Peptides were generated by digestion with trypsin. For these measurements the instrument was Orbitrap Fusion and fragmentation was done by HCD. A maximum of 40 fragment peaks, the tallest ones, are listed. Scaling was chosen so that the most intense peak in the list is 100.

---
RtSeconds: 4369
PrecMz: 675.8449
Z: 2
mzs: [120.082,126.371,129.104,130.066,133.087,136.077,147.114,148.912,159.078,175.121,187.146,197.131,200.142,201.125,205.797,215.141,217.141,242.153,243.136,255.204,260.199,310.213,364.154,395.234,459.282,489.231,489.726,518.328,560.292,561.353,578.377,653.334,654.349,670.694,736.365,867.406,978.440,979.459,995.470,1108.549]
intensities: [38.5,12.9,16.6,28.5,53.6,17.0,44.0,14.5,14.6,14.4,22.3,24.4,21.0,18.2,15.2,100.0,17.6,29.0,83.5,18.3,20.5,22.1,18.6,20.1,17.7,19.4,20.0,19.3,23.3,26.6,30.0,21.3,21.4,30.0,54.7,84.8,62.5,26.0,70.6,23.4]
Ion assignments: 215.14 a2, 867.41 y7, 243.14 b2, 995.47 y8, 978.44 y8-17, 736.37 y6, 147.11 y1, 242.15 int(IQ), 1108.55 y9, 260.20 y2, 489.73 y8-17^2, 489.23 y8-18^2, 129.10 y1-18
Putative peptide: ELIQMSEEMLK - 99%
Modifications: none
Calculated monoisotopic mass: 1349.6571 Da
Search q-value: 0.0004